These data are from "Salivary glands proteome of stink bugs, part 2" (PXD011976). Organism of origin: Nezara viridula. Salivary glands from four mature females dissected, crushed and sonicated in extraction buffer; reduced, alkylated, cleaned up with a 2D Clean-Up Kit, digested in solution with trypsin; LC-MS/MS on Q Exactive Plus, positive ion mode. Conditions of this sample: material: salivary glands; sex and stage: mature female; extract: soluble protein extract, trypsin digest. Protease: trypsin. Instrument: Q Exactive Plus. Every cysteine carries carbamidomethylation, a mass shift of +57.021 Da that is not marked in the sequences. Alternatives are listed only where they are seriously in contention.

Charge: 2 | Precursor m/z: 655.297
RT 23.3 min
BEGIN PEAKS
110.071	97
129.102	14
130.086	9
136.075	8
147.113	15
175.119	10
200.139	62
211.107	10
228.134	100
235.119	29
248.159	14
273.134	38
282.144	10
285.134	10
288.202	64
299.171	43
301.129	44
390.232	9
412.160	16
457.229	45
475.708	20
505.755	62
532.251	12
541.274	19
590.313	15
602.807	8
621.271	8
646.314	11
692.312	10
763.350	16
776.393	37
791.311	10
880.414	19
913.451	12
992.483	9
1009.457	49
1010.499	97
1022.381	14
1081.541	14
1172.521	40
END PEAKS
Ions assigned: immonium H at 110.071, immonium Y at 136.075, y1 at 175.119, a2 at 273.134, y2 at 288.202, b2 at 301.129, b3-H2O at 412.160, y7 at 880.414, y8 at 1009.457, b8 at 1022.381, y9 at 1172.521
Call: HYEFNESDLR, 0.99
Mods: none | Calculated monoisotopic mass: 1308.5735 Da | Bond coverage: 5 of 9 | Protein: Dynein heavy chain, cytoplasmic (NEZAVI_LOCUS2277, A0A9P0DZZ6) | Position in protein: 4203-4212 | Protein's organism: Nezara viridula | Neutral mass: 1308.579 Da | Order not fixed by the main ion series: F4-D8
Further peaks fit a co-eluting peptide: NLAPHWAEAATK [z=2] - y1 at 147.113, b2 at 228.134, y2 at 248.159, b3 at 299.171, y4 at 390.232, y6 at 590.313, y7 at 776.393, y8 at 913.451, y9 at 1010.499, y10 at 1081.541